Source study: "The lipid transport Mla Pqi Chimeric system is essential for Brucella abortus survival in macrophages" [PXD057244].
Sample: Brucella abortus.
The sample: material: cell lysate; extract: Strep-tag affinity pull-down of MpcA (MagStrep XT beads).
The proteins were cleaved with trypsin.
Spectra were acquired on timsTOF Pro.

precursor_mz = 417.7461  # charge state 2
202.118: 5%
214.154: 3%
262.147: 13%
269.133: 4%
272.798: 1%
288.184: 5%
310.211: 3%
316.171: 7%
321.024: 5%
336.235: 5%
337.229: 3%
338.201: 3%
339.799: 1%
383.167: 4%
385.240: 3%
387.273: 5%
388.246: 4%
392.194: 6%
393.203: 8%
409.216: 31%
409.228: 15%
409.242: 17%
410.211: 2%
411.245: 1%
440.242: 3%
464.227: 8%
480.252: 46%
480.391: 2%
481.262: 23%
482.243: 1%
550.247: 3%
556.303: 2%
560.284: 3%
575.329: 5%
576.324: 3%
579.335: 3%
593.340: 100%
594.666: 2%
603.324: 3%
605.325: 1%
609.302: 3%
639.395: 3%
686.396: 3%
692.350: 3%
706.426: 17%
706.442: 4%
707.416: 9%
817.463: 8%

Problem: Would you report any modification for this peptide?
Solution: No reportable modification.

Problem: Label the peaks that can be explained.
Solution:
262.147: y2
409.216: y3
480.252: y4
593.340: y5
706.426: y6
392.194: y3-17
575.329: y5-18
576.324: y5-17
337.229: b3-18
338.201: b3-17
409.242: b4-17
556.303: b5-17
214.154: a2
409.228: prec-17^2

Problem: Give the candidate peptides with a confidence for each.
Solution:
1) QLLAFSR | 99%

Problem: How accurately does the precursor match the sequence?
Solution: Theory gives m/z 417.7452; the error is then +2.0 ppm.

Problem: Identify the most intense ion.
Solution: The annotation at m/z 593.340 is y5, which stands for the last 5 residues (LAFSR), charge 1+.